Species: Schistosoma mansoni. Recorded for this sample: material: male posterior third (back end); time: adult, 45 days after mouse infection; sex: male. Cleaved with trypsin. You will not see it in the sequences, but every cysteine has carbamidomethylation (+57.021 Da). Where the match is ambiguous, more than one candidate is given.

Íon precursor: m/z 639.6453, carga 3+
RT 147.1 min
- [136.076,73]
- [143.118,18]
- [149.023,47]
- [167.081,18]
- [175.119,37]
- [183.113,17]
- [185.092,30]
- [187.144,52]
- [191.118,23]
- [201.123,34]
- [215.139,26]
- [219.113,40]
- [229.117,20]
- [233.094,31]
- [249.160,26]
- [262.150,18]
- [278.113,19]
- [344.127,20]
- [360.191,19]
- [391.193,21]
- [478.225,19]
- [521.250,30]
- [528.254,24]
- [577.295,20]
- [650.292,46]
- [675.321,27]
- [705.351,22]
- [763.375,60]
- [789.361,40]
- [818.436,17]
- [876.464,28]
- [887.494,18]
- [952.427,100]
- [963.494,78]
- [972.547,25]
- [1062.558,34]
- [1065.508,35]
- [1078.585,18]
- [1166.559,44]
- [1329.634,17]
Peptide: EMTILYTIYNFHESR (confidence 0.99)
PTMs: none
Theoretical neutral mass: 1915.9138 Da
Bonds covered: 10 of 14
Source protein: Translocon-associated protein subunit beta (A0A3Q0KC79)
Taxon: Schistosoma mansoni
Measured neutral mass: 1915.914 Da
Annotation:
- [136.076,73] "immonium Y"
- [143.118,18] "?"
- [149.023,47] "?"
- [167.081,18] "?"
- [175.119,37] "y1"
- [183.113,17] "?"
- [185.092,30] "?"
- [187.144,52] "?"
- [191.118,23] "?"
- [201.123,34] "?"
- [215.139,26] "?"
- [219.113,40] "?"
- [229.117,20] "?"
- [233.094,31] "a2"
- [249.160,26] "?"
- [262.150,18] "y2"
- [278.113,19] "?"
- [344.127,20] "b3-H2O"
- [360.191,19] "?"
- [391.193,21] "y3"
- [478.225,19] "?"
- [521.250,30] "?"
- [528.254,24] "y4"
- [577.295,20] "?"
- [650.292,46] "?"
- [675.321,27] "y5"
- [705.351,22] "?"
- [763.375,60] "?"
- [789.361,40] "y6"
- [818.436,17] "?"
- [876.464,28] "?"
- [887.494,18] "?"
- [952.427,100] "y7"
- [963.494,78] "?"
- [972.547,25] "?"
- [1062.558,34] "?"
- [1065.508,35] "y8"
- [1078.585,18] "?"
- [1166.559,44] "y9"
- [1329.634,17] "y10"